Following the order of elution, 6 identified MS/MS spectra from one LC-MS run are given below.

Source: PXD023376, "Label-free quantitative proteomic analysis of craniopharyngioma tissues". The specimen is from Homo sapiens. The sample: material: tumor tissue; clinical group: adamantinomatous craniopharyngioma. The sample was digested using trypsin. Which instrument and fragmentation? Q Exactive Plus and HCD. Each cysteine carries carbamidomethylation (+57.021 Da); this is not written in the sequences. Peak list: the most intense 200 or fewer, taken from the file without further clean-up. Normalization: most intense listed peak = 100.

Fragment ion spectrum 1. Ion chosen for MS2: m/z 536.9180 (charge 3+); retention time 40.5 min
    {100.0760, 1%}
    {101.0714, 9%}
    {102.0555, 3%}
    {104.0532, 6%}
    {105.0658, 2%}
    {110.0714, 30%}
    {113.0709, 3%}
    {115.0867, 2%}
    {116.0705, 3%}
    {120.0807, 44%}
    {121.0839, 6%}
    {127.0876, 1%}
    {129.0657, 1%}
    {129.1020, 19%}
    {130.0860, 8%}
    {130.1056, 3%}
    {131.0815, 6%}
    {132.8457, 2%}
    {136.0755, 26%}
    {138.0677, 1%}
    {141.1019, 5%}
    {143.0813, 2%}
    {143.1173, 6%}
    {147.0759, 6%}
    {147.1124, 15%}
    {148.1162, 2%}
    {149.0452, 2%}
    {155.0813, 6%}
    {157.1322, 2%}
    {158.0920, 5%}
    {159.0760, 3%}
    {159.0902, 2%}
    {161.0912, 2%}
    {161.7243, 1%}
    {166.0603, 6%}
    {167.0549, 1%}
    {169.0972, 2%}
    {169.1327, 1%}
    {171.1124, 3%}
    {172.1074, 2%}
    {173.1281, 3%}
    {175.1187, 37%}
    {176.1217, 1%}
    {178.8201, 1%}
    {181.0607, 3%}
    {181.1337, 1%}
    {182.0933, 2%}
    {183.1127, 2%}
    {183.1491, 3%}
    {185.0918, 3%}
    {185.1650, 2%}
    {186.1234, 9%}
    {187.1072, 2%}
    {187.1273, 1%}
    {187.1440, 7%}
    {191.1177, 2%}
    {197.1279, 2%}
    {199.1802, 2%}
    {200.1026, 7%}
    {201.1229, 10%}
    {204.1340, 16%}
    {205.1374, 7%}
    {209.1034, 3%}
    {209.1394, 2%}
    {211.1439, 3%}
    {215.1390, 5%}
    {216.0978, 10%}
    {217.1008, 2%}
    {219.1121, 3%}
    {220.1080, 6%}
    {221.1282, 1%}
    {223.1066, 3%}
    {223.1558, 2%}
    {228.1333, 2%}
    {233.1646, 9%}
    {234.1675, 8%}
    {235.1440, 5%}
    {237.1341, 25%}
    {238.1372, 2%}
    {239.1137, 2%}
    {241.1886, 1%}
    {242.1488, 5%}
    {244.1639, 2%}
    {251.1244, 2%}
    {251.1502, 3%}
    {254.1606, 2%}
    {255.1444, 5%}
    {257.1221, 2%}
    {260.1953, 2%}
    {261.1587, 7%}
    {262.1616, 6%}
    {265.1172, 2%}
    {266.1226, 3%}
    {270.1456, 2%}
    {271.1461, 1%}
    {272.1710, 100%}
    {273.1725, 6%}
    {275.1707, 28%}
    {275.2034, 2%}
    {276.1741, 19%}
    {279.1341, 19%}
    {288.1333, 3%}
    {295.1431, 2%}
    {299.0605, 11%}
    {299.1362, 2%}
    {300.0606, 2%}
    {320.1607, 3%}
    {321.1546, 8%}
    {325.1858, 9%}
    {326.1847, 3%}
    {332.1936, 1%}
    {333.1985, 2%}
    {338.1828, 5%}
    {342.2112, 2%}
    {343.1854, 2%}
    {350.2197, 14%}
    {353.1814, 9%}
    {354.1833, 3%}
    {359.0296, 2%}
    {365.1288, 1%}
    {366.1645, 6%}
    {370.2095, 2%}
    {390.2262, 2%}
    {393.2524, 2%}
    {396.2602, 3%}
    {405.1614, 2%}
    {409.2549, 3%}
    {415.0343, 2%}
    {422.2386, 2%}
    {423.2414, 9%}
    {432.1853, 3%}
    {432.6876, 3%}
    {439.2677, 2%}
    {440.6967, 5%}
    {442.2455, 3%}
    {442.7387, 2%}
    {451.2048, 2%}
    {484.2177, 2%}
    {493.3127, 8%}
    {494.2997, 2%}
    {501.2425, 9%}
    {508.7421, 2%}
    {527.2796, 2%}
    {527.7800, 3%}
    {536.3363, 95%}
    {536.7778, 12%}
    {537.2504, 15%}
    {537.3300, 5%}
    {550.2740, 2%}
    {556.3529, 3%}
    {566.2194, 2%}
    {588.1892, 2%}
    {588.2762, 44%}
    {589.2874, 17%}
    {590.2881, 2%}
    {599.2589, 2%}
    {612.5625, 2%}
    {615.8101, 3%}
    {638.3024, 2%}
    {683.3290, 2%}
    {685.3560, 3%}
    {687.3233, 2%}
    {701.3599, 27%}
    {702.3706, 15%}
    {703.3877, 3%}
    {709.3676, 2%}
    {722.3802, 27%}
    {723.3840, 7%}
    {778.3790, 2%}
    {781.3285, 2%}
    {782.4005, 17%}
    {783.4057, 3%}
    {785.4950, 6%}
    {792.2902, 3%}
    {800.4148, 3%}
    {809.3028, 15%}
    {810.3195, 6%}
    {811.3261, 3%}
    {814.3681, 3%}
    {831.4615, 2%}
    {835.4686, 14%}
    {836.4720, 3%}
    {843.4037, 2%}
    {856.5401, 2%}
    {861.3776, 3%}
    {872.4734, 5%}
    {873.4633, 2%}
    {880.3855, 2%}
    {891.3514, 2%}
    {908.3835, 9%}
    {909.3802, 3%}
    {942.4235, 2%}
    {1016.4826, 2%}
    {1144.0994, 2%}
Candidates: {"AGNAHDENVLSYYR": "probable, 90%"}
Chemical formula: C69H101N21O24
Error: -0.4 ppm
Intensity explained: 20%
Annotation: y1 = 175.12, y2 = 338.18, y3 = 501.24, y3++ = 251.12, y4 = 588.28, y5 = 701.36, b2 = 129.07, b5 = 451.20, b8 = 809.30, b8++ = 405.16, b9 = 908.38, y1-NH3 = 158.09, y2-NH3 = 321.15, y3-NH3 = 484.22, b8-NH3 = 792.29, b9-NH3 = 891.35, a2 = 101.07, a9 = 880.39, imm E = 102.06, imm H = 110.07, imm Y = 136.08, y1 M+1 = 176.12, b9 M+1 = 909.38

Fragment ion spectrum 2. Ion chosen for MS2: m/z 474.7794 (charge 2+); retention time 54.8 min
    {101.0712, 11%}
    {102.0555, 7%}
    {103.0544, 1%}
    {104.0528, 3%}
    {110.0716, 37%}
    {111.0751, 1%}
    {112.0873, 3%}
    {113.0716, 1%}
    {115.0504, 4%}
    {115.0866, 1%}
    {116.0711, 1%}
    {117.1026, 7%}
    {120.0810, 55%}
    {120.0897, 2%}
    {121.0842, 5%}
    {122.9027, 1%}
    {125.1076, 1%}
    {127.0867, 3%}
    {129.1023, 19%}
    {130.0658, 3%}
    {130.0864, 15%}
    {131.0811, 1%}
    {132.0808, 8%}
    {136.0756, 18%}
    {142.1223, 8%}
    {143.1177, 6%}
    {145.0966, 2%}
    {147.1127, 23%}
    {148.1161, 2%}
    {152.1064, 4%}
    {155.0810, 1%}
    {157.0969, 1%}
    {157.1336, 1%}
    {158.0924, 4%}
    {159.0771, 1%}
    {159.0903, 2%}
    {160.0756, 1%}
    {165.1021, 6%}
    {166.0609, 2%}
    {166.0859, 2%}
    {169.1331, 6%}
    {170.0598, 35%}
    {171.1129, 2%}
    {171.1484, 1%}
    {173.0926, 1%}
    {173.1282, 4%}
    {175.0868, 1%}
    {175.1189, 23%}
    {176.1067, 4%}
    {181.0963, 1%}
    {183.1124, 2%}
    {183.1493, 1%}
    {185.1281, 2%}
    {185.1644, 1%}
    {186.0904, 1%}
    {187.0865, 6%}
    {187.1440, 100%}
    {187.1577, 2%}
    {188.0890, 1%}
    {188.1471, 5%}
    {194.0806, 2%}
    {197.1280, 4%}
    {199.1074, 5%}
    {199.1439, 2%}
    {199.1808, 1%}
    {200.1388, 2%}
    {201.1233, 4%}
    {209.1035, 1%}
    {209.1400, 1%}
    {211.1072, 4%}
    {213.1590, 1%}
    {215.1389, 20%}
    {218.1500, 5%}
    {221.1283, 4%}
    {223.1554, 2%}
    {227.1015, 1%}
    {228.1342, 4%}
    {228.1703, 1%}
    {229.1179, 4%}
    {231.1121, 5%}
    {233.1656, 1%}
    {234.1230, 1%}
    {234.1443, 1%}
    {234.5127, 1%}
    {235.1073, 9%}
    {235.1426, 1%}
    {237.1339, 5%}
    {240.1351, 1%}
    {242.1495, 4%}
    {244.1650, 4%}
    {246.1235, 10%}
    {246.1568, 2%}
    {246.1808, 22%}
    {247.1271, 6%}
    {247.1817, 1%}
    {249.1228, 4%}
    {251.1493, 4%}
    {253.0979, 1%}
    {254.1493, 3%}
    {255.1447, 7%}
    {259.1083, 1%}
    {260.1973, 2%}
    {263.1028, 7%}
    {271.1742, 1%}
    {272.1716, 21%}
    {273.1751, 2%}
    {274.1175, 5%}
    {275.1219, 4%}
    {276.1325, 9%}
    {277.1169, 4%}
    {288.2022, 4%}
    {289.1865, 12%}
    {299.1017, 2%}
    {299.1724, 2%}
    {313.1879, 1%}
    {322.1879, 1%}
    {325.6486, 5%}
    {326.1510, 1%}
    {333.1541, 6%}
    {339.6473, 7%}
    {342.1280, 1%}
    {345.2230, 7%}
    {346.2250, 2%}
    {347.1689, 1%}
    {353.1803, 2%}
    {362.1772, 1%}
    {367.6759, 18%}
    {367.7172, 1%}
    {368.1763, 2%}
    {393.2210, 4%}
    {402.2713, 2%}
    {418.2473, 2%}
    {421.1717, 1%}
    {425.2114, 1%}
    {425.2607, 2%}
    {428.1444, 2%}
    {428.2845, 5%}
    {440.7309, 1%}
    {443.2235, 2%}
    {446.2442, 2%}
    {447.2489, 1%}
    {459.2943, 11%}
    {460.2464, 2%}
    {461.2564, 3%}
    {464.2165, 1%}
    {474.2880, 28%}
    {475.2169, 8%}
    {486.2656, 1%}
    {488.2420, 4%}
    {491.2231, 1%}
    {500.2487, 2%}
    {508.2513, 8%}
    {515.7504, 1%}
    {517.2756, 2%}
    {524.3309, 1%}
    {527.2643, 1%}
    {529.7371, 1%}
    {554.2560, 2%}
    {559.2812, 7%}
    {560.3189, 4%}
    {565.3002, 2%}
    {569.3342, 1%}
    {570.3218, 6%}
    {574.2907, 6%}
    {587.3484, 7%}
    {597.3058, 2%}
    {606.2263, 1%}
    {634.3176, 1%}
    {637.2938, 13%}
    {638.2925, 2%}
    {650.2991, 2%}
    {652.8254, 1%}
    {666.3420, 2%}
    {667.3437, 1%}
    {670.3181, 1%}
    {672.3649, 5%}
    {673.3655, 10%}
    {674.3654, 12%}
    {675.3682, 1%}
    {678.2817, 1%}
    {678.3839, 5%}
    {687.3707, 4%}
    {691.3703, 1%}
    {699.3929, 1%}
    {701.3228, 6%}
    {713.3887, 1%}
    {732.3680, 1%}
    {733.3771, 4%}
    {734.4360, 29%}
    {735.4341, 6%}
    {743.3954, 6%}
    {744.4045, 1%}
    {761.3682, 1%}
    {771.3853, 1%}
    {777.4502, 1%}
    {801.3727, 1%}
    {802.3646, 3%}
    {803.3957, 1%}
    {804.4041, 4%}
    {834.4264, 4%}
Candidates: {"TIFQGIAAK": "secure, 99%"}
Chemical formula: C44H73N11O12
Error: +0.2 ppm
Intensity explained: 31%
Annotation: y1 = 147.11, y2 = 218.15, y3 = 289.19, y4 = 402.27, y5 = 459.29, y6 = 587.35, y7++ = 367.72, b2 = 215.14, y1-H2O = 129.10, y1-NH3 = 130.09, y2-H2O = 200.14, y2-NH3 = 201.12, y3-H2O = 271.17, y6-NH3 = 570.32, b2-H2O = 197.13, a2 = 187.14, internal GIA = 242.15, internal QGI = 299.17, internal GIAA = 313.19, internal FQG = 333.15, imm Q = 101.07, imm F = 120.08, imm F M+1 = 121.08, y1 M+1 = 148.12, a2 M+1 = 188.15

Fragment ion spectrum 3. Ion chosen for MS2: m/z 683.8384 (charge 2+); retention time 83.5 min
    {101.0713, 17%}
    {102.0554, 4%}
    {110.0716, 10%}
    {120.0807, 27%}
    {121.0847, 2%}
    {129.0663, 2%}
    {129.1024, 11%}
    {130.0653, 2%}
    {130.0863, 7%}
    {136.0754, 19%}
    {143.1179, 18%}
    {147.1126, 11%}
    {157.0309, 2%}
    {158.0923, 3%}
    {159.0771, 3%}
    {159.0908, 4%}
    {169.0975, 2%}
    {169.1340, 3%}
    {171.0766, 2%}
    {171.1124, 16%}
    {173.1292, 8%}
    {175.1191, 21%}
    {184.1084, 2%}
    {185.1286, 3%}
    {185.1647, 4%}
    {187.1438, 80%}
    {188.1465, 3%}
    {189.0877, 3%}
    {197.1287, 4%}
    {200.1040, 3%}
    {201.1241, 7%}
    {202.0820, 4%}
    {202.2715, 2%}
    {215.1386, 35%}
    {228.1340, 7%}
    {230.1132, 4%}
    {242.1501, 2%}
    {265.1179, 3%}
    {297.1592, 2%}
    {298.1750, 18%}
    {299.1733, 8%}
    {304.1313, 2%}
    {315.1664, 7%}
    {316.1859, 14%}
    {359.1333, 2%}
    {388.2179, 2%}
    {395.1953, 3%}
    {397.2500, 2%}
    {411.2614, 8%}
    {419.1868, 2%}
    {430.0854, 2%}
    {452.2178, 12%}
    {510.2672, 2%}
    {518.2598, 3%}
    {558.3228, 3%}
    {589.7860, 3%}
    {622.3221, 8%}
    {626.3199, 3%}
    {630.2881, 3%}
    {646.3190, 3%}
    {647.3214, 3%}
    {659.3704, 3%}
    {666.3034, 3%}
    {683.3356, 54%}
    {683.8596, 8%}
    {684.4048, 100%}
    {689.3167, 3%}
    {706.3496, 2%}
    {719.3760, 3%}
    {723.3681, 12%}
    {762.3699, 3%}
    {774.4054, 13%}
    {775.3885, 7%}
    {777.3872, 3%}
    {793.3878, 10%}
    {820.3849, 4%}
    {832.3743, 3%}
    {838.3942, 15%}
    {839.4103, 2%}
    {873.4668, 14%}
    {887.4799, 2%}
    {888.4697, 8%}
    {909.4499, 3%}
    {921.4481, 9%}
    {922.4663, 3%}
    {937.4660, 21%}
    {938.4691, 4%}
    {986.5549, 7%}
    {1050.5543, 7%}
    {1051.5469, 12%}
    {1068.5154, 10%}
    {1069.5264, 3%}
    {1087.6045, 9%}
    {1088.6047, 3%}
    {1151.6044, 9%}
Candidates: {"VAQFQFQVEDR": "secure, 99%"}
Chemical formula: C61H91N17O19
Error: -4.0 ppm
Intensity explained: 21%
Annotation: y1 = 175.12, y3 = 419.19, y4 = 518.26, y5 = 646.32, y6 = 793.39, y7 = 921.45, y8 = 1068.52, b2 = 171.11, b3 = 299.17, y1-NH3 = 158.09, y7-H2O++ = 452.22, y9-H2O++ = 589.79, a2 = 143.12, imm Q = 101.07, imm E = 102.06, imm F = 120.08, imm F M+1 = 121.08, y5 M+1 = 647.32, y8 M+1 = 1069.53
Another precursor seems to contribute: TLTIVDTGIGM[Oxidation]TK, 2+, precursor 683.37. Ions: y1 = 147.11, b2 = 215.14, b3 = 316.19, y3 = 395.20, y6 = 622.32, y9 = 937.47, y10 = 1050.55, y11 = 1151.60

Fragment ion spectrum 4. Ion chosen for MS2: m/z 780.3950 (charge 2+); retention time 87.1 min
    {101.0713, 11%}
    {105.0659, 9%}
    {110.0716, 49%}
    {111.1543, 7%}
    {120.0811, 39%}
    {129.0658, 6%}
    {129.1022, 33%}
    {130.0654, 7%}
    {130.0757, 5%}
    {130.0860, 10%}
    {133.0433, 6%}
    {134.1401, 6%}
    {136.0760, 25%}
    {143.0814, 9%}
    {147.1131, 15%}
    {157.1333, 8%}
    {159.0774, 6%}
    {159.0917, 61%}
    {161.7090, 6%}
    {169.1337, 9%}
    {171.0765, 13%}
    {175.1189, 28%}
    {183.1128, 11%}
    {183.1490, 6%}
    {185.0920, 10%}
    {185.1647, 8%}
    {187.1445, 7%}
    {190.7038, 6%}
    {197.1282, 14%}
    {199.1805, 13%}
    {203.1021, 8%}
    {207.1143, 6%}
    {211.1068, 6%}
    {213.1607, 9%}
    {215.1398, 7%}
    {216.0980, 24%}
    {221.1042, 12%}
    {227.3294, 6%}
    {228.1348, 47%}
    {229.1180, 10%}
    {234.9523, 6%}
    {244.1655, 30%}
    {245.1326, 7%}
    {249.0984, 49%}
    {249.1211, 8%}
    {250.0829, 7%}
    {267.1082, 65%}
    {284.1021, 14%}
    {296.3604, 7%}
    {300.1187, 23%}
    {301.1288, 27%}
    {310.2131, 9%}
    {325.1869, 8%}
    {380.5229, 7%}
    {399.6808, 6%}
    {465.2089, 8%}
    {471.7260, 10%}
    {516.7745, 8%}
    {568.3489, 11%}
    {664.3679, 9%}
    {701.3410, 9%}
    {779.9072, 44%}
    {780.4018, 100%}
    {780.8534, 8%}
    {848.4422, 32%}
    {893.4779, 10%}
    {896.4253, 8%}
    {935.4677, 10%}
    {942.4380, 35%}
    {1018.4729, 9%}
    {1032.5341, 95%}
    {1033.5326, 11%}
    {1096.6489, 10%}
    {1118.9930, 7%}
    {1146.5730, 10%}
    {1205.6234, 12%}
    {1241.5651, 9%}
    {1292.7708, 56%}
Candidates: {"LNWNPSPSPVTGYK": "secure, 99%"}
Chemical formula: C72H106N18O21
Error: -1.6 ppm
Intensity explained: 28%
Annotation: y1 = 147.11, y6 = 664.37, y8 = 848.44, y9 = 935.47, y10 = 1032.53, y10++ = 516.77, y11 = 1146.57, b2 = 228.13, b8 = 896.43, y1-H2O = 129.10, y1-NH3 = 130.09, b2-NH3 = 211.11, imm Y = 136.08, imm W = 159.09, y10 M+1 = 1033.53

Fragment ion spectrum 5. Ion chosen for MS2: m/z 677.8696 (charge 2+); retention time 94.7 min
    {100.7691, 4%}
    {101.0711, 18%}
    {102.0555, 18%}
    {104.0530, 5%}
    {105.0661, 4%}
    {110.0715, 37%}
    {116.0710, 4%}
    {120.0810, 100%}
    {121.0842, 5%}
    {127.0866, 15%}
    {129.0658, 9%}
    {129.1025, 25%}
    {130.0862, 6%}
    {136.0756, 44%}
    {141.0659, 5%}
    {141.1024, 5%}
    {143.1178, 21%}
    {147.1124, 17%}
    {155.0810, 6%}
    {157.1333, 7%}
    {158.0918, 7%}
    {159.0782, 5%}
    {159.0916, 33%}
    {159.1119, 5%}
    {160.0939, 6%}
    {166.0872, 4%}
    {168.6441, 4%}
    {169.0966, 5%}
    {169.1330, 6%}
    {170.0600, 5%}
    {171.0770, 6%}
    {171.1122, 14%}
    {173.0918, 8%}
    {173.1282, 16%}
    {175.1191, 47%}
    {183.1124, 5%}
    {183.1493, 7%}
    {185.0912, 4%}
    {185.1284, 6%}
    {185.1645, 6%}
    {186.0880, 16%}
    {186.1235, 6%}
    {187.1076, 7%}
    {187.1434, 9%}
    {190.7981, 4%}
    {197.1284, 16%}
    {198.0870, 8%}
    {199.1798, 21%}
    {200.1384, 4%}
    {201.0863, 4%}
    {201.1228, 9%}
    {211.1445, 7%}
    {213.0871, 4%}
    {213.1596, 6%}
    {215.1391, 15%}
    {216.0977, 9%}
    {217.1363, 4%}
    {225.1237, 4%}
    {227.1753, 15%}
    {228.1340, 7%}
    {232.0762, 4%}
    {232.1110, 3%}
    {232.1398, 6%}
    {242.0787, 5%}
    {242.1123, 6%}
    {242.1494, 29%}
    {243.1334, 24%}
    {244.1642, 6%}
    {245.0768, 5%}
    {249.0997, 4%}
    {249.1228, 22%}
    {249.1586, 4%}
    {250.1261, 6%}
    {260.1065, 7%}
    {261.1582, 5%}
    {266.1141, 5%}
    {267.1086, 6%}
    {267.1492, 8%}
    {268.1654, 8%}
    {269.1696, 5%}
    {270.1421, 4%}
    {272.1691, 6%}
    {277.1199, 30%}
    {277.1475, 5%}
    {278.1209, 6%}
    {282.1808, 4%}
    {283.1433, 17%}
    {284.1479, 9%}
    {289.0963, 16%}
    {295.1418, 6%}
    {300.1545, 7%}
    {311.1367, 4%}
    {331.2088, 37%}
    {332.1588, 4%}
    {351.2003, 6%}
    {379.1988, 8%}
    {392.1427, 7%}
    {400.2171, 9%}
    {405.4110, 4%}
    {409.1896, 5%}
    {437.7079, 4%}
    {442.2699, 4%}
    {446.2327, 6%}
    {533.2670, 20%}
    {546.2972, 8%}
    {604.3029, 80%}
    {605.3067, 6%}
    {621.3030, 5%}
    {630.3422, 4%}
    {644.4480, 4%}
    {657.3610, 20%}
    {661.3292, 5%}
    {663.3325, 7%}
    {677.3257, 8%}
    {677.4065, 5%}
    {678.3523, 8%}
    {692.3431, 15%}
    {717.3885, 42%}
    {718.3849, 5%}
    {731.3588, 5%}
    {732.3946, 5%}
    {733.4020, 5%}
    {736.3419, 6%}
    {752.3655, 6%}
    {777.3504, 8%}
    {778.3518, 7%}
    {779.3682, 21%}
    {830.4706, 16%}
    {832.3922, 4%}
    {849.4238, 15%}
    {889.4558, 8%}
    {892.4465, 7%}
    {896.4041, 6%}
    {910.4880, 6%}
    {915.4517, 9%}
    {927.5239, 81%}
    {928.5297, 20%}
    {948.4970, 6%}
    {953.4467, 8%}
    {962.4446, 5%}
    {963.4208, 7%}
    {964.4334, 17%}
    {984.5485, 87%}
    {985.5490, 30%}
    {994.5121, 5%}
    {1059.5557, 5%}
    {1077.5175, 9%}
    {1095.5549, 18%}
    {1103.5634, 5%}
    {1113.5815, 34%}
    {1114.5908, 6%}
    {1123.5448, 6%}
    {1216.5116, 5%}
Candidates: {"AGIEGPLLASDVGR": "secure, 99%"}
Chemical formula: C58H99N17O20
Error: -0.4 ppm
Intensity explained: 33%
Annotation: y1 = 175.12, y2 = 232.14, y3 = 331.21, y4 = 446.23, y5 = 533.27, y6 = 604.30, y7 = 717.39, y8 = 830.47, y9 = 927.52, y10 = 984.55, y11 = 1113.58, b2 = 129.07, b3 = 242.15, y1-NH3 = 158.09, a2 = 101.07, internal GPL = 268.17, internal GIE = 300.15, imm E = 102.06, y6 M+1 = 605.31, y9 M+1 = 928.53, y10 M+1 = 985.55, y11 M+1 = 1114.59
Another precursor seems to contribute: FFNVLTTNTDGK, 2+, precursor 678.84. Ions: y1 = 147.11, b2 = 295.14, b3 = 409.19, y7 = 736.34, y8 = 849.42, y9 = 948.50

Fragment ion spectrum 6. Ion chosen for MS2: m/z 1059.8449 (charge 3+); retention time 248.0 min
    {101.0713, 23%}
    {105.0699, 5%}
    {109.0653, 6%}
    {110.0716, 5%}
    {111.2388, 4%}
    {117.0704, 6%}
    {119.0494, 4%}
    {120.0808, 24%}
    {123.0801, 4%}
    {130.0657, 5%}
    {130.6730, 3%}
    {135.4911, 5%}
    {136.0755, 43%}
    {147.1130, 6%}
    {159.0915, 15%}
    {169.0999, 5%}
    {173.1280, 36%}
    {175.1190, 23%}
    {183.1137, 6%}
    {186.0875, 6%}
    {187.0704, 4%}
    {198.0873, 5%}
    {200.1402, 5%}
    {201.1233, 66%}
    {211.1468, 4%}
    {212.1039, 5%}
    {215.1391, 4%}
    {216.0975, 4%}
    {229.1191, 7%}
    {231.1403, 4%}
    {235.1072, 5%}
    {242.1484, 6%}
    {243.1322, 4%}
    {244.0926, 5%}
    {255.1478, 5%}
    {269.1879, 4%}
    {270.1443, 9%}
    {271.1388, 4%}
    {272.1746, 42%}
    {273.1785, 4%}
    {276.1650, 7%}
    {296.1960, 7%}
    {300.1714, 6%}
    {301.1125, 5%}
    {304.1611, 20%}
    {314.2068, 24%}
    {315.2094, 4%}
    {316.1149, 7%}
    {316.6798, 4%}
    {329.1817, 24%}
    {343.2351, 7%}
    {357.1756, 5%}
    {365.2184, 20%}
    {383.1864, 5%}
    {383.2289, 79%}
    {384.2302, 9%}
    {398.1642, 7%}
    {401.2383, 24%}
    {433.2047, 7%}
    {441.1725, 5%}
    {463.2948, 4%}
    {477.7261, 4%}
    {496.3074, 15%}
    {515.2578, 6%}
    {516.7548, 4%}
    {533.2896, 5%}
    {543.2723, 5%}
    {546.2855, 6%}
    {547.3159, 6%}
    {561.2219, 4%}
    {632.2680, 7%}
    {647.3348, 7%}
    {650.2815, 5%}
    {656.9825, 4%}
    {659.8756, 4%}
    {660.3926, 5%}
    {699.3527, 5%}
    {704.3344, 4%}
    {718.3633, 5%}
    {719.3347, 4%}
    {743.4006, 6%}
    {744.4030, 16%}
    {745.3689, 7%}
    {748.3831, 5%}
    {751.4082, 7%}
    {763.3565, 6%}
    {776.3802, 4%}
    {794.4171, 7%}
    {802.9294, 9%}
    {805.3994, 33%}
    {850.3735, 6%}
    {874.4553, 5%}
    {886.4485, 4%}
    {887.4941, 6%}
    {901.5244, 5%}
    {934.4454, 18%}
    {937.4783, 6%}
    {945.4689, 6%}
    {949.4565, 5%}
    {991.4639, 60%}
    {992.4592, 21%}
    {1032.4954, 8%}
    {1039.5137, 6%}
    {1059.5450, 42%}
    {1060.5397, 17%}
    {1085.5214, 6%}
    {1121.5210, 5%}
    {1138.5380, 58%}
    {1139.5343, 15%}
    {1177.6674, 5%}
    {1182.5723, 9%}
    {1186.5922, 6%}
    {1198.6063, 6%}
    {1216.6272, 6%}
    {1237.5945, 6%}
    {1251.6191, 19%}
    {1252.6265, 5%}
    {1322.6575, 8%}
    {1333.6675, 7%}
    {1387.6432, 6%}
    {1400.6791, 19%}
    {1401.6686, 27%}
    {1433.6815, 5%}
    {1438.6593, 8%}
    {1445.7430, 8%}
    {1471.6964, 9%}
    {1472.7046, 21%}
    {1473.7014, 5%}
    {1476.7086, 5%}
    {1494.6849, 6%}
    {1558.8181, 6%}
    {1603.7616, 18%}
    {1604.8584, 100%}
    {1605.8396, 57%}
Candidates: {"EGTQYALSVTALYASGAGDALFGEGTTLEER": "secure, 99%"}
Chemical formula: C138H213N35O51
Error: -0.7 ppm
Intensity explained: 33%
Annotation: y1 = 175.12, y2 = 304.16, y3 = 433.20, y4 = 546.29, y5 = 647.33, y6 = 748.38, y7 = 805.40, y8 = 934.45, y9 = 991.46, y10 = 1138.54, y11 = 1251.62, y12 = 1322.66, y13++ = 719.33, y14 = 1494.68, b2 = 187.07, b6 = 650.28, b7 = 763.36, b9 = 949.46, y10-NH3 = 1121.52, y14-H2O = 1476.71, b4-H2O = 398.16, b5-H2O = 561.22, b6-H2O = 632.27, b10-H2O = 1032.50, b12-H2O = 1216.63, internal GAG = 186.09, internal ASG-H2O = 198.09, internal ASG = 216.10, internal AGD = 244.09, internal GAGD = 301.11, internal GDAL = 357.18, internal LSVT = 401.24, imm Q = 101.07, imm F = 120.08, imm Y = 136.08, y9 M+1 = 992.46, y10 M+1 = 1139.53, y11 M+1 = 1252.63